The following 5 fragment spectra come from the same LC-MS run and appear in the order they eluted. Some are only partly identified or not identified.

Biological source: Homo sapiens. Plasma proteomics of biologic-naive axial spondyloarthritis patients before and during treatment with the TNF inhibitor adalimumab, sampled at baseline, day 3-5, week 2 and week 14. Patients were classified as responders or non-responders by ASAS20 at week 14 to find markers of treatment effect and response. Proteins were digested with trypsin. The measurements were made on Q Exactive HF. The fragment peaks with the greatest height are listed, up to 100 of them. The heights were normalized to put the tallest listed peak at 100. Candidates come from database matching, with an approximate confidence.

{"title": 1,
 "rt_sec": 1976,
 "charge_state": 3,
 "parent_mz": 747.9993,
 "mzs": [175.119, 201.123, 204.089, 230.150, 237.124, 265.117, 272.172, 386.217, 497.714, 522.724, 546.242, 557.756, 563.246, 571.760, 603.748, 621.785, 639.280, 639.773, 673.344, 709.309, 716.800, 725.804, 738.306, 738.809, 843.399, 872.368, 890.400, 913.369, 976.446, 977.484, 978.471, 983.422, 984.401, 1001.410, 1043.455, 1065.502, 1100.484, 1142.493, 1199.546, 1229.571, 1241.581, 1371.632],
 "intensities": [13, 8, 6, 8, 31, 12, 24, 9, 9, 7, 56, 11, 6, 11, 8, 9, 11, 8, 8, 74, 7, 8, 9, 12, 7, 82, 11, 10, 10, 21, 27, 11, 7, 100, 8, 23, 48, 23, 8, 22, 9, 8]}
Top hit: TKEEYGHS(-18.01)EVVEYYC(+57.02)NPR
ID confidence: 20%
Runners-up: TKE(-18.01)EYGHSEVVEYYC(+57.02)NPR, probability 20%; TKEE(-18.01)YGHSEVVEYYC(+57.02)NPR, probability 20%; TKEEYGHSE(-18.01)VVEYYC(+57.02)NPR, probability 20%
Organism: Homo sapiens
Explained peaks (best match): 1001.410 is y7+ | 872.368 is y6+ | 709.309 is y5+ | 546.242 is y4+ | 1100.484 is y8+ | 272.172 is y2+ | 1142.493 is b10+ | 175.119 is y1+ | 265.117 is y4-NH3++ | 571.760 is b10++ | 386.217 is y3+ | 1241.581 is b11+ | 230.150 is b2+ | 1043.455 is b9+ | 1199.546 is y9+ | 984.401 is y7-NH3+ | 563.246 is b10-NH3++

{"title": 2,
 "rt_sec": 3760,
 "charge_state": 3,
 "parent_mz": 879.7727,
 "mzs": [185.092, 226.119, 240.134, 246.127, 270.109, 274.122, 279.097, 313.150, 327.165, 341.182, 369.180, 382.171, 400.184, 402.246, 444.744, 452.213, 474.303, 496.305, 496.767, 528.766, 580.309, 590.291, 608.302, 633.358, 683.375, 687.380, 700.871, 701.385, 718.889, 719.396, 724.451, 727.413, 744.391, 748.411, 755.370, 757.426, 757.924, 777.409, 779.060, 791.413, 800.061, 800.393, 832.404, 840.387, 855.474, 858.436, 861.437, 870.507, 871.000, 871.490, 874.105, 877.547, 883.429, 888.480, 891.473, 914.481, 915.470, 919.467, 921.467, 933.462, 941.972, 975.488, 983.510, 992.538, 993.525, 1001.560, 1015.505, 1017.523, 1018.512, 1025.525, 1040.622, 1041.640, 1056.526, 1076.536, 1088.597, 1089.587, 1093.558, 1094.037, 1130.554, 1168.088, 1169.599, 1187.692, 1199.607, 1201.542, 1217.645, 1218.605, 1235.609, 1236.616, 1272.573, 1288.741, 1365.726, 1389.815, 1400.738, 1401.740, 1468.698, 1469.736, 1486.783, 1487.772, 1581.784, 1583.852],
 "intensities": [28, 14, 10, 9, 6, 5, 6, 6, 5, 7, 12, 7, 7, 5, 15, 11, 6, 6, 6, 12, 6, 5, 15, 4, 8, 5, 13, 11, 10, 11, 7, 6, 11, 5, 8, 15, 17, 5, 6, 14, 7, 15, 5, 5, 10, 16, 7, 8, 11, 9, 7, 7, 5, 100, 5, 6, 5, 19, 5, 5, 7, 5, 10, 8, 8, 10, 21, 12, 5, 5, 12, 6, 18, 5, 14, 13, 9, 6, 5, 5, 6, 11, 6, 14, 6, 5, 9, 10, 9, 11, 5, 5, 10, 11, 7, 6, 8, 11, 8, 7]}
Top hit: QKPDGVFQE(+57.02)DAPVIHQEM(+15.99)IGGLR
ID confidence: 25%
Runners-up: QKPDGVFQED(+57.02)APVIHQEM(+15.99)IGGLR, probability 15%
Explained peaks (best match): 919.467 is y8+ | 1056.526 is y9+ | 858.436 is precursor-CH4SO+++ | 608.302 is b6-NH3+ | 1201.542 is b10+ | 791.413 is y7+ | 226.119 is b4-H2O++ | 528.766 is y9++ | 452.213 is b4-NH3+ | 719.396 is y13++ iso1 | 718.889 is y13++ | 240.134 is b2-NH3+ | 1272.573 is b11+ | 755.370 is b7-NH3+ | 683.375 is y12++ | 1581.784 is b14+ | 874.105 is precursor-NH3+++ | 1468.698 is b13+ | 341.182 is internal-KPD | 496.767 is y9-CH4SO++ | 270.109 is internal-PDG | 727.413 is y7-CH4SO+ | 1169.599 is y10+ | 1076.536 is y19-NH3++ | 883.429 is b8-NH3+ | 1365.726 is y12+ | 933.462 is y16++ | 402.246 is y4+

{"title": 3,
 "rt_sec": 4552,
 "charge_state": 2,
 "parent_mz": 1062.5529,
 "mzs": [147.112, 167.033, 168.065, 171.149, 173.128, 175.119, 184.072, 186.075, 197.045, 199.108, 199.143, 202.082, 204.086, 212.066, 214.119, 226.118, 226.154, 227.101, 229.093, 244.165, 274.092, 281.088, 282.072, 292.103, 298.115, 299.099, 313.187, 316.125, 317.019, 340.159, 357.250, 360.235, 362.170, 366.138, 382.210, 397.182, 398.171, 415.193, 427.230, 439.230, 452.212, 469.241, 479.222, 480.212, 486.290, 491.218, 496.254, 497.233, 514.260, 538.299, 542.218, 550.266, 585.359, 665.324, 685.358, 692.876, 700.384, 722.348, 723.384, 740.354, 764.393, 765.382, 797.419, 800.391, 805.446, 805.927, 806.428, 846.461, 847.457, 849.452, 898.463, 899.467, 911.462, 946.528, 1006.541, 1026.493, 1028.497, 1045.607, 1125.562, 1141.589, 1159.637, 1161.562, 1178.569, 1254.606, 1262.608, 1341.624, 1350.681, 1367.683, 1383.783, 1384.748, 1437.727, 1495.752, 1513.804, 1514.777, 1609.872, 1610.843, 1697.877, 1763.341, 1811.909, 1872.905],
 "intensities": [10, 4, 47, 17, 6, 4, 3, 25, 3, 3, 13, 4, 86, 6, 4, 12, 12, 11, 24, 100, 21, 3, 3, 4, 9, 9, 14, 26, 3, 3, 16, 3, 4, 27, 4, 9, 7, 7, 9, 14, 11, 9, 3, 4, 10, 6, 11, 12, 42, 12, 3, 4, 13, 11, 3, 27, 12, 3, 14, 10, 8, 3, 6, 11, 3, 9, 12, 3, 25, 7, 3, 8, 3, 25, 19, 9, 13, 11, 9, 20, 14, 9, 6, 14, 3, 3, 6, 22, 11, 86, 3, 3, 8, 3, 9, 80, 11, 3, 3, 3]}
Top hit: VVNNSPQ(+0.98)PQNVVFDVQ(+0.98)IPK
ID confidence: 99%
Mods: deamidation on Q7 and deamidation on Q16
Chemical formula: C95H150N24O31
Explained intensity: 61%
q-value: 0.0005
Organism: Homo sapiens
Explained peaks: 244.165 is y2+ | 1384.748 is y12+ | 1610.843 is y14+ | 514.260 is b5+ | 692.876 is y12++ | 316.125 is internal-NNS | 946.528 is y8+ | 847.457 is y7+ | 229.093 is internal-NN | 171.149 is a2+ | 357.250 is y3+ | 313.187 is b3+ | 439.230 is internal-PQNV | 1159.637 is y10+ | 585.359 is y5+ | 199.143 is b2+ | 700.384 is y6+ | 226.118 is internal-PQ | 497.233 is b5-NH3+ | 538.299 is internal-PQNVV | 806.428 is y14++ iso1 | 226.154 is y2-H2O+ | 452.212 is internal-PQ(+0.98)PQ | 1045.607 is y9+ | 665.324 is internal-PQ(+0.98)PQNV | 496.254 is b5-H2O+ | 1697.877 is y15+ | 227.101 is internal-PQ(+0.98) | 147.112 is y1+ | 486.290 is y4+ | 740.354 is b7+ | 805.927 is y14++ | 298.115 is internal-NNS-H2O | 427.230 is b4+ | 1161.562 is b11-NH3+ | 1513.804 is y13+ | 849.452 is y15++ | 415.193 is internal-VNNS | 797.419 is y14-NH3++ | 1178.569 is b11+ | 202.082 is internal-NS | 214.119 is internal-VN | 362.170 is internal-VFD | 1811.909 is y16+ | 340.159 is internal-PQN | 184.072 is internal-NS-H2O | 722.348 is b7-H2O+ | 199.108 is internal-PQ(+0.98)-CO

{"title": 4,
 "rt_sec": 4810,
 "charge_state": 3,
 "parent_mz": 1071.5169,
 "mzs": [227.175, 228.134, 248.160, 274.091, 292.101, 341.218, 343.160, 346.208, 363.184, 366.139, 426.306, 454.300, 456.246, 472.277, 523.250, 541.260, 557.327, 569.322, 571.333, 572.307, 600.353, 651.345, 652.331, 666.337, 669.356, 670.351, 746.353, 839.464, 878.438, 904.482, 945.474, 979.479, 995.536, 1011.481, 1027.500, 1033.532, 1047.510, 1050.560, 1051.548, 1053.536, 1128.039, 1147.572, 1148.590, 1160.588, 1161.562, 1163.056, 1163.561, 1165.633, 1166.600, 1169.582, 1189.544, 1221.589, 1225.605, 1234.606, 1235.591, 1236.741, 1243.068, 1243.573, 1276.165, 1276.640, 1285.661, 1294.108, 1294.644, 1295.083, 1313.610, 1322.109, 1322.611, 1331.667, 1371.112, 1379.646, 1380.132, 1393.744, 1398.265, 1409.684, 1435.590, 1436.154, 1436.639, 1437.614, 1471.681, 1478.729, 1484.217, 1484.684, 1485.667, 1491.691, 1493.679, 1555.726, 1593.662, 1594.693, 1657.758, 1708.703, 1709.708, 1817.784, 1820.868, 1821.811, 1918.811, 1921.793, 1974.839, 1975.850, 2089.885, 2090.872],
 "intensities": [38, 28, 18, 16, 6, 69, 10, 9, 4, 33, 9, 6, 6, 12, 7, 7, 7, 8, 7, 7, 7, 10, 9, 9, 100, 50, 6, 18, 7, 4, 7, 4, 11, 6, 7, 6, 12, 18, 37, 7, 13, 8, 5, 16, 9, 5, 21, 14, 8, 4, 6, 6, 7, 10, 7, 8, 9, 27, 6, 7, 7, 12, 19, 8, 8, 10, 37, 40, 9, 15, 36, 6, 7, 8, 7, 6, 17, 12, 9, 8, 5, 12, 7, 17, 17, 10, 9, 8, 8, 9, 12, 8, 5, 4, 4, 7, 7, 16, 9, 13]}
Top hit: LLNLDGTC(+57.02)ADSYSFVFSRDPN(+0.98)GLPPEAQK
ID confidence: 80%
Explained peaks: 669.356 is y6+ | 341.218 is b3+ | 227.175 is b2+ | 1322.611 is y24++ | 1051.548 is y10+ | 1380.132 is y25++ | 228.134 is internal-LN | 1243.573 is y22++ | 1163.561 is y21++ | 839.464 is y8+ | 1493.679 is y27++ | 1436.639 is y26++ | 1128.039 is y20++ | 1294.108 is y23++ | 1484.684 is y27-H2O++ | 651.345 is y6-H2O+ | 343.160 is internal-NLD | 426.306 is a4+ | 1371.112 is y25-H2O++ | 346.208 is y3+ | 652.331 is y6-NH3+ | 1313.610 is y24-H2O++ | 1409.684 is y13+ | 569.322 is b5+ | 523.250 is internal-PPEAQ | 945.474 is y17++ | 572.307 is y5+ | 454.300 is b4+ | 1033.532 is y10-H2O+ | 456.246 is internal-LNLD

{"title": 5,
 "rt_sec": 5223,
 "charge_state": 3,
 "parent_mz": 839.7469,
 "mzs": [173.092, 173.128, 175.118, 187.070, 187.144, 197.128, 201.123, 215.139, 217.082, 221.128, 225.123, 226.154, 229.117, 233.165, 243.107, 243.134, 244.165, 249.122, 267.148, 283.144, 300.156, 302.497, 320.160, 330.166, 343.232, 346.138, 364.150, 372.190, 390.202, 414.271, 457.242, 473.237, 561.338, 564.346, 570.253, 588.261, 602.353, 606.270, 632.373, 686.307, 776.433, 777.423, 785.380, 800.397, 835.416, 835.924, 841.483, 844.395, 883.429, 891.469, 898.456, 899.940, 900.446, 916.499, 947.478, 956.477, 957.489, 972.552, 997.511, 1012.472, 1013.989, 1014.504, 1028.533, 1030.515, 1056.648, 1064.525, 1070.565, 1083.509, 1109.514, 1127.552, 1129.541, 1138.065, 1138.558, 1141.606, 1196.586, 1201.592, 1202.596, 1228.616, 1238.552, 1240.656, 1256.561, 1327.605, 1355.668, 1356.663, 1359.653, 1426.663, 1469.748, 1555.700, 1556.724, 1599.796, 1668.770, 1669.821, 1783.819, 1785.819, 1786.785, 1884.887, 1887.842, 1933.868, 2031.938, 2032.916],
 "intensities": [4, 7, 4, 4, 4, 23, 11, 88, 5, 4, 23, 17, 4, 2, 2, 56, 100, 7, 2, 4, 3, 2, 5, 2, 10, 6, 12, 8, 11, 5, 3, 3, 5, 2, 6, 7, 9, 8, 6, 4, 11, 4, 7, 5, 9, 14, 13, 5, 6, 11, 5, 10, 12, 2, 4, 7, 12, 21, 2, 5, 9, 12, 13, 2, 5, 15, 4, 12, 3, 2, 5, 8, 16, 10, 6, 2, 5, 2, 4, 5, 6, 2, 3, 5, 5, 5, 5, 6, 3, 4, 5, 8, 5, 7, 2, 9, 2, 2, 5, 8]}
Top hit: (+42.01)-SLFTDLEAENDVLHC(+57.02)VAFAVPK
ID confidence: 85%
Mods: acetylation on the N-terminus and carbamidomethylation on C15
Chemical formula: C113H173N27O36S
Explained intensity: 65%
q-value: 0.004
Organism: Homo sapiens
Explained peaks: 244.165 is y2+ | 215.139 is a2+ | 243.134 is b2+ | 197.128 is internal-VP | 225.123 is b2-H2O+ | 226.154 is y2-H2O+ | 1138.558 is y20++ iso1 | 1064.525 is y19++ | 835.924 is y15++ iso1 | 1028.533 is y9+ | 364.150 is internal-FTD | 900.446 is y16++ iso1 | 201.123 is internal-DL-CO | 390.202 is b3+ | 891.469 is y8+ | 343.232 is y3+ | 899.940 is y16++ | 1141.606 is y10+ | 835.416 is y15++ | 1013.989 is y18++ | 372.190 is b3-H2O+ | 1138.065 is y20++ | 606.270 is b5+ | 1669.821 is y15+ | 588.261 is b5-H2O+ | 249.122 is internal-FT | 956.477 is y17++ | 346.138 is internal-FTD-H2O | 632.373 is y6+ | 1240.656 is y11+ | 1469.748 is y13+ | 1129.541 is y20-NH3++ | 561.338 is y5+ | 217.082 is internal-TD | 414.271 is y4+ | 229.117 is internal-DL | 221.128 is internal-FT-CO | 947.478 is y17-H2O++ | 473.237 is b4-H2O+ | 330.166 is internal-TDL | 1786.785 is b15+